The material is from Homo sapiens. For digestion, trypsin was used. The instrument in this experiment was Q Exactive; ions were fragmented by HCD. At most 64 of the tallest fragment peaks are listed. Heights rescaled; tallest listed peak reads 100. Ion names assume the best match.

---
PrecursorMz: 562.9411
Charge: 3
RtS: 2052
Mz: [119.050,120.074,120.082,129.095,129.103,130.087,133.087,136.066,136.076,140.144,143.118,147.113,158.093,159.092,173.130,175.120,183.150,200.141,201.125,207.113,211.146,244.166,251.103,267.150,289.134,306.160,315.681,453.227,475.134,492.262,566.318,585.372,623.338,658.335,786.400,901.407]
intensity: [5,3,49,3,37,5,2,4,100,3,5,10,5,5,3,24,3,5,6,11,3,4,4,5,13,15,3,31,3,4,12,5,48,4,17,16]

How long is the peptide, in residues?
Its length is 13 residues.

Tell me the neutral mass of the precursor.
Neutral mass: 1685.801 Da; formula: (m/z − 1.00728) × 3.

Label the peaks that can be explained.
175.120 -> y1 +R, 306.160 -> y2 +M, 453.227 -> y3 +F, 566.318 -> y4 +L, 623.338 -> y5 +G, 786.400 -> y6 +Y, 901.407 -> b7, 158.093 -> y1-NH3, 289.134 -> y2-NH3, 492.262 -> b4-H2O, 207.113 -> a2, 200.141 -> int. AK, 120.082 -> imm. F, 136.076 -> imm. Y

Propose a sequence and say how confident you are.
{"YAKFFEDYGLFMR": "99%"}

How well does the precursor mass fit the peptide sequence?
Taking 562.9377 as the calculated m/z, the error equals +6.1 ppm.